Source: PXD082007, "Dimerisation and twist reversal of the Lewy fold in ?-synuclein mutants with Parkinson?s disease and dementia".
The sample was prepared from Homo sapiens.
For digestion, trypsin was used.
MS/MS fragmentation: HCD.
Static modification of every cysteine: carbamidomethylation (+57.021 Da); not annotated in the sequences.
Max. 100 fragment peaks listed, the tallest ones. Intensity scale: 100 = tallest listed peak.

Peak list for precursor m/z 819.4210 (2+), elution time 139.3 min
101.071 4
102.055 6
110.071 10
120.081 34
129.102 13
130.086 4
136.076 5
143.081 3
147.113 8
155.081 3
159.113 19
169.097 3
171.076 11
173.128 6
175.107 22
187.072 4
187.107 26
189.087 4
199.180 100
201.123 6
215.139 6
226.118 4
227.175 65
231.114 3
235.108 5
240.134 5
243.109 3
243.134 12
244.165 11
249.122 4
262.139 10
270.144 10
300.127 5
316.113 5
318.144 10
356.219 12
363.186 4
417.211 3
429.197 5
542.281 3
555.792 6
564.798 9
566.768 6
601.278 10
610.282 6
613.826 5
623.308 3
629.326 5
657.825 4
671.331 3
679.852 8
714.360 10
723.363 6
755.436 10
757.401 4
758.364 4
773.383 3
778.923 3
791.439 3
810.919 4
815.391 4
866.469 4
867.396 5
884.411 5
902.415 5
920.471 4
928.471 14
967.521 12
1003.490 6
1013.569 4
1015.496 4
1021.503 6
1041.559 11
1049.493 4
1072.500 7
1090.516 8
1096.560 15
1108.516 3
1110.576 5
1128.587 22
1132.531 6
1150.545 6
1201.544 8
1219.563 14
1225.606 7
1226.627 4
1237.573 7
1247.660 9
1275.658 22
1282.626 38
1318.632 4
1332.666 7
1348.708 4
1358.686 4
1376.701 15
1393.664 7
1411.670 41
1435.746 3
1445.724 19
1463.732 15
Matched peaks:
102.055 imm E
120.081 imm F
159.113 int SV-CO
169.097 int SV-H2O
171.076 int TS-H2O
173.128 int LS-CO
175.107 y2
187.072 int EG
187.107 int SV
189.087 int TS
199.180 a2
201.123 int LS
215.139 int LE-CO
227.175 b2
231.114 int FT-H2O
235.108 int SF
243.134 int LE
249.122 int FT
262.139 y3
316.113 int EGE
356.219 b3
363.186 y4
429.197 int LEGE
542.281 b5
555.792 b10-H2O^2+
564.798 b10^2+
629.326 b11-H2O^2+
671.331 b6
679.852 b12-H2O^2+
723.363 b13-H2O^2+
866.469 y8
928.471 b8
967.521 y9
1041.559 b9
1096.560 y10
1110.576 b10-H2O
1128.587 b10
1225.606 y11
1247.660 a11
1275.658 b11
1282.626 y12
1348.708 a12
1358.686 b12-H2O
1376.701 b12
1393.664 y13-H2O
1411.670 y13
1435.746 a13
1445.724 b13-H2O
1463.732 b13
Match: LLEGEETRLSFTSVG, confident
Modifications: none
Chemical formula: C71H116N18O26
Monoisotopic mass: 1636.8308 Da
Bond coverage: 12 of 14
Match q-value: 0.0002
Protein: Neurofilament light polypeptide (NEFL, P07196)
Protein positions: 392-406
Neutral mass: 1636.827 Da
Cleavage: one end was not made by the enzyme
Order not fixed by the main ion series: V14-G15